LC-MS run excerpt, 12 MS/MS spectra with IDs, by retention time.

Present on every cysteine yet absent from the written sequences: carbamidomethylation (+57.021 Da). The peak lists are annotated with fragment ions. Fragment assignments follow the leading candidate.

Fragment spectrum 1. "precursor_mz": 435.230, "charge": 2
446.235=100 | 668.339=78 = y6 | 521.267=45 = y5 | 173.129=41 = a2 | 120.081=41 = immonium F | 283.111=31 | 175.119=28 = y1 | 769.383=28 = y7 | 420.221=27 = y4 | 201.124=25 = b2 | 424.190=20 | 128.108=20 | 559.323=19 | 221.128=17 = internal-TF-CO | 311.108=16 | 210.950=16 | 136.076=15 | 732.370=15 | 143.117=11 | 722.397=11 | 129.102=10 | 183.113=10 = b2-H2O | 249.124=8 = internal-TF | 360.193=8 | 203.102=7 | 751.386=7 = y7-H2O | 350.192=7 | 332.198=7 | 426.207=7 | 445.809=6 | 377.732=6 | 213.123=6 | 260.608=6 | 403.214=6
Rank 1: VTFTGSTR picked at isotope +1
Assignment confidence: confident, 99%
Runners-up: nothing close
Calculated mass: 867.4450 Da
Precursor neutral mass: 868.445 Da (M+1 peak)

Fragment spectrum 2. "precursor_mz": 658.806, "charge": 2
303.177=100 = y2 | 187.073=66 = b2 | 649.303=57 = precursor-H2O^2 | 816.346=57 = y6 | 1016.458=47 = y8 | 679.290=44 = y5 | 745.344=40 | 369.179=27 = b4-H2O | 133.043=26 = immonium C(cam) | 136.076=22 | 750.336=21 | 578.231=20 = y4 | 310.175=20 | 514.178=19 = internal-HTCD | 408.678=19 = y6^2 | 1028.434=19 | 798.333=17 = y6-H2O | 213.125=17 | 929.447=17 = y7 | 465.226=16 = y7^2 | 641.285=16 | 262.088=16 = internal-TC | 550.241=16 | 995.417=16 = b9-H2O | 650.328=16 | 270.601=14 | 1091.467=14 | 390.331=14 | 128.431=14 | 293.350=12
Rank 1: EGISIHTCDQR picked at isotope +1
Assignment confidence: confident, 99%
Runners-up: nothing close
Calculated mass: 1314.5986 Da
Precursor neutral mass: 1315.597 Da (M+1 peak)

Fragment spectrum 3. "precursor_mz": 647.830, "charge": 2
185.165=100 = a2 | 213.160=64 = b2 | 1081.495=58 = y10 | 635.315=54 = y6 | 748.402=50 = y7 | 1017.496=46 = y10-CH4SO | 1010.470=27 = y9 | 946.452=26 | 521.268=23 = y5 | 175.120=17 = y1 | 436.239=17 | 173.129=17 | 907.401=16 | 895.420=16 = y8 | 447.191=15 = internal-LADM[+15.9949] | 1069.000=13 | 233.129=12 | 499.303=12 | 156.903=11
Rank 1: VLADM[+15.9949]INTSTGR picked at isotope +1
Assignment confidence: confident, 99%
Runners-up: nothing close
Calculated mass: 1292.6395 Da
Precursor neutral mass: 1293.645 Da (M+1 peak)

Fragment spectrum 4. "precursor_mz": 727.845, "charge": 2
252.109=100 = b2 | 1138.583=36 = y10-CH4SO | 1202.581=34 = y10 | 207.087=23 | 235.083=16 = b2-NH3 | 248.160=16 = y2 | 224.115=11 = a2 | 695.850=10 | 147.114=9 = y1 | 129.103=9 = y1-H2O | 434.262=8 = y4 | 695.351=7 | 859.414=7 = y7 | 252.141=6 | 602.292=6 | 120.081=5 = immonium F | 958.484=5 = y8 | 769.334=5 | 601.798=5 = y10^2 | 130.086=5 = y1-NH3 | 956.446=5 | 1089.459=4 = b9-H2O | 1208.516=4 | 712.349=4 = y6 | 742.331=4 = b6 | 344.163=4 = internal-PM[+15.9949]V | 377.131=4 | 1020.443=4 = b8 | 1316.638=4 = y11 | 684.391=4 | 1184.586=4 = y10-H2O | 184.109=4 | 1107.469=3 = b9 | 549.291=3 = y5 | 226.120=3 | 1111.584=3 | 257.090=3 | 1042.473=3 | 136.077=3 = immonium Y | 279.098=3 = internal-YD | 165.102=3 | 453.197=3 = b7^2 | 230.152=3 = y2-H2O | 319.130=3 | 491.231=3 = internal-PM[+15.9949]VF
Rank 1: HNPM[+15.9949]VFYDSVTK picked at isotope +1
Assignment confidence: confident, 98%
Runners-up: nothing close
Calculated mass: 1452.6708 Da
Precursor neutral mass: 1453.675 Da (M+1 peak)

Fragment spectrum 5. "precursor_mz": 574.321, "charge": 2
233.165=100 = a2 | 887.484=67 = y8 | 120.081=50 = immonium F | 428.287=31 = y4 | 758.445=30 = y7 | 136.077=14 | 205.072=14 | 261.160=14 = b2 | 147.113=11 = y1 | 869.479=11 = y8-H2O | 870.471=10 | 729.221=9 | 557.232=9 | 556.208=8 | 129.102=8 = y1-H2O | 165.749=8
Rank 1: FIETQTPIAK
Assignment confidence: probable, 90%
Runners-up: nothing close
Calculated mass: 1146.6285 Da
Precursor neutral mass: 1146.627 Da

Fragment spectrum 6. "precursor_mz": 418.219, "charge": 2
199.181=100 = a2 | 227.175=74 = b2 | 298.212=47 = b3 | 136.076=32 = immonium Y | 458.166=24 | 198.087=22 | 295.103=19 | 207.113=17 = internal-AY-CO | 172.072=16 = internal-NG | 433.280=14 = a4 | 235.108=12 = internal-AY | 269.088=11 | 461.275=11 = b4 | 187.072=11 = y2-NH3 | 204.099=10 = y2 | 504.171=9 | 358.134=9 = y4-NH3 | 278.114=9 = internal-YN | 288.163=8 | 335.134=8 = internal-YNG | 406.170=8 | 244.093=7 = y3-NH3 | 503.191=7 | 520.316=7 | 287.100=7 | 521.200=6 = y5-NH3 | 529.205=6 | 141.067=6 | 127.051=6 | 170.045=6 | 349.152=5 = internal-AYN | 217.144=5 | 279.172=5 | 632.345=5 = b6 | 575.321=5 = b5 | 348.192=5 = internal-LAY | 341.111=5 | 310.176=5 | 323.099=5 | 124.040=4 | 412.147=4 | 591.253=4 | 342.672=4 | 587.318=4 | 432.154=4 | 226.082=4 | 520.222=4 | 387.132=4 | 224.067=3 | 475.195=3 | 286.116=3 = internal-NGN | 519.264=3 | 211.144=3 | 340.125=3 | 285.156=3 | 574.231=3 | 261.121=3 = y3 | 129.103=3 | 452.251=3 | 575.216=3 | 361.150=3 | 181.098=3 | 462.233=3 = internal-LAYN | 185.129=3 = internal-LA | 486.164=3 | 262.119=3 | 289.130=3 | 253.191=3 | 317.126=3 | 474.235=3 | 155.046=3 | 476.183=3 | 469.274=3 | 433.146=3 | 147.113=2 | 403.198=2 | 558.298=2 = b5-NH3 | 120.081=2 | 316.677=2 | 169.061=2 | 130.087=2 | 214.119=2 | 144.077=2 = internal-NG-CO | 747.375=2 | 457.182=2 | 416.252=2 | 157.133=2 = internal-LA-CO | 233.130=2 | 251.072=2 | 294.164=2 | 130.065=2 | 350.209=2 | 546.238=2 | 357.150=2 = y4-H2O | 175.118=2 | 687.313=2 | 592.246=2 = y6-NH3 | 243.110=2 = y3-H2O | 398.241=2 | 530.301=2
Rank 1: LLAYNGNA
Assignment confidence: probable, 95%
Runners-up: nothing close
Calculated mass: 834.4236 Da
Precursor neutral mass: 834.423 Da

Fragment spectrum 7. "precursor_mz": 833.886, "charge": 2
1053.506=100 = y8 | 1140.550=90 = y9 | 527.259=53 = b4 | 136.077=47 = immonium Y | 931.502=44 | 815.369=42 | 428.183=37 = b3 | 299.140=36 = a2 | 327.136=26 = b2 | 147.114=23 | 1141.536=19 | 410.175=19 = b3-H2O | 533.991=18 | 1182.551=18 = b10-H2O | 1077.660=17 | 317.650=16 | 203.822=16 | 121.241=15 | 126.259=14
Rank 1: YYTVSPPTYQEYR
Assignment confidence: probable, 85%
Runners-up: something else (unlikely, 15%)
Calculated mass: 1665.7675 Da
Precursor neutral mass: 1665.757 Da

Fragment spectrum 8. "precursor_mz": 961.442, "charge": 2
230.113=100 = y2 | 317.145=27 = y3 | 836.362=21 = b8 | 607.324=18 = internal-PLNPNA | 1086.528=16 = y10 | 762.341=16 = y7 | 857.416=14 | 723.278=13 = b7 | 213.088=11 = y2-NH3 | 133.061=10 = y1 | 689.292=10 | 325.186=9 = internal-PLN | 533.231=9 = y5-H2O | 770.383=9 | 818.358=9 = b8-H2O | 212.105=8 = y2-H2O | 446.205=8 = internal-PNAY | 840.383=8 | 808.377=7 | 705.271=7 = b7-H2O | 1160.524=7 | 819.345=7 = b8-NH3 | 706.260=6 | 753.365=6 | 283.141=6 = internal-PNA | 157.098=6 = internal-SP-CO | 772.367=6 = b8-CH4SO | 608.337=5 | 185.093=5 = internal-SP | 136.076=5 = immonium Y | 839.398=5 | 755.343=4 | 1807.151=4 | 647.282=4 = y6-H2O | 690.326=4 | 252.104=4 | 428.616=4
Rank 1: DGAGQM[+15.9949]FIPLNPNAYSPN
Assignment confidence: probable, 90%
Runners-up: nothing close
Calculated mass: 1920.8676 Da
Precursor neutral mass: 1920.869 Da

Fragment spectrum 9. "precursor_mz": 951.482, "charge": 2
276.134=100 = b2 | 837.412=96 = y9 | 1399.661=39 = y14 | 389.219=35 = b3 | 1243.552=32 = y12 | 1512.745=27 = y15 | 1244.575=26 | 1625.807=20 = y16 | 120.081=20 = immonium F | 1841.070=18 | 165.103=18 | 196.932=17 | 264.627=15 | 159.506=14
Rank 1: FQILGVDYQPGGSSGFTK picked at isotope +1
Assignment confidence: probable, 90%
Runners-up: nothing close
Calculated mass: 1899.9367 Da
Precursor neutral mass: 1900.949 Da (M+1 peak)

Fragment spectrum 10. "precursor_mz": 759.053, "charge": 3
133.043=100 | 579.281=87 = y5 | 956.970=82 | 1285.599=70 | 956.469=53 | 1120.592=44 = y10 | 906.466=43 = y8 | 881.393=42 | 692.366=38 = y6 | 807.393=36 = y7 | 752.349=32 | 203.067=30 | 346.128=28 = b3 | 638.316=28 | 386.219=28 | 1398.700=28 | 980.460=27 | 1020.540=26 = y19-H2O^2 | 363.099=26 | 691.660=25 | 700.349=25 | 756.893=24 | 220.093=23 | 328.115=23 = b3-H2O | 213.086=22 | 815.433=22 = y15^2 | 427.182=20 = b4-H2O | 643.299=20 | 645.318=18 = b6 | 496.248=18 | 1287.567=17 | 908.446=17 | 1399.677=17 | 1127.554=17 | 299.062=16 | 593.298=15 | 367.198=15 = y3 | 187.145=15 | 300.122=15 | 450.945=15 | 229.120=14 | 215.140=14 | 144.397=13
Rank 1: ESEVLSPGNQLTIVDLPDYGK picked at isotope +1
Assignment confidence: probable, 90%
Runners-up: nothing close
Calculated mass: 2273.1427 Da
Precursor neutral mass: 2274.137 Da (M+1 peak)

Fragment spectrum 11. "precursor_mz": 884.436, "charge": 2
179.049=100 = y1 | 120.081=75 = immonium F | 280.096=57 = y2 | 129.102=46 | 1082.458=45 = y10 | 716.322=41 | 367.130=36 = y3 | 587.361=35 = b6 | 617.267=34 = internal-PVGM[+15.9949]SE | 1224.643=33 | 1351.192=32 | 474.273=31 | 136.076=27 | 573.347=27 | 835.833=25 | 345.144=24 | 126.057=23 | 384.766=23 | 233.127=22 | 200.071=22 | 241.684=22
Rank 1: IGLVGFVPVGM[+15.9949]SEVSTC
Assignment confidence: probable, 90%
Runners-up: nothing close
Calculated mass: 1766.8583 Da
Precursor neutral mass: 1766.857 Da

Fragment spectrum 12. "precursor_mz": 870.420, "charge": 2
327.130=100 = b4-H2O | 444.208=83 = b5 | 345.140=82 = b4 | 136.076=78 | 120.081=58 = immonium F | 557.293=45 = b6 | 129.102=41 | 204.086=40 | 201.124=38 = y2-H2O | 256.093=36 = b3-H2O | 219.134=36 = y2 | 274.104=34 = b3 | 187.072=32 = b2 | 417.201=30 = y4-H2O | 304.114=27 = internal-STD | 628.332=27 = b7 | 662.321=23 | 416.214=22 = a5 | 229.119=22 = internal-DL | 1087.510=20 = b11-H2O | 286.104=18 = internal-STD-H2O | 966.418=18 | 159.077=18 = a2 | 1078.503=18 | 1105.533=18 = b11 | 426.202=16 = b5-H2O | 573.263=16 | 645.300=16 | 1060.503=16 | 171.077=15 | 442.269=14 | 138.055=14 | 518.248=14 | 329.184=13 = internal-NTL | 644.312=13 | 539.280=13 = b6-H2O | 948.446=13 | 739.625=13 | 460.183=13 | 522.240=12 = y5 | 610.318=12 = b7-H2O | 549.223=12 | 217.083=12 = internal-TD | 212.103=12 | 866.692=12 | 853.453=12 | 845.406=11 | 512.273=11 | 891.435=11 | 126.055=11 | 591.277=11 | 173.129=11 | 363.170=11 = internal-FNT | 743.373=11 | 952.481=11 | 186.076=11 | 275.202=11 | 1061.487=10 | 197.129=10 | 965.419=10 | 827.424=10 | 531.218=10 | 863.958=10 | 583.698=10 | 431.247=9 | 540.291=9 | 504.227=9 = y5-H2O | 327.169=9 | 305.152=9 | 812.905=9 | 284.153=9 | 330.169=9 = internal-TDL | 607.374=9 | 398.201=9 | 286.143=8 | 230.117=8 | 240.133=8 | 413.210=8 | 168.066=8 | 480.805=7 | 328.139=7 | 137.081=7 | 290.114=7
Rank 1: DASAVLADFNTLSTDLS
Assignment confidence: confident, 99%
Runners-up: nothing close
Calculated mass: 1738.8261 Da
Precursor neutral mass: 1738.825 Da

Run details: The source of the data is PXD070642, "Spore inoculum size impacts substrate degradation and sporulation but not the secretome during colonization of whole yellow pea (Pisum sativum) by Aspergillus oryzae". Organisms in this study: Lathyrus oleraceus and Aspergillus oryzae RIB40. Aqueous extracts of colonized peas; SDC lysis, TCEP/CAA reduction-alkylation, Lys-C/trypsin digestion, C18 cleanup; nanoLC C18 85 min gradient, Orbitrap Exploris 480 DDA HCD, technical triplicates. Conditions of this sample: material: aqueous extract of colonized pea; time: 7 days; medium: whole yellow pea (solid-state fermentation). Proteolytic enzyme: trypsin. MS instrument: Orbitrap Exploris 480.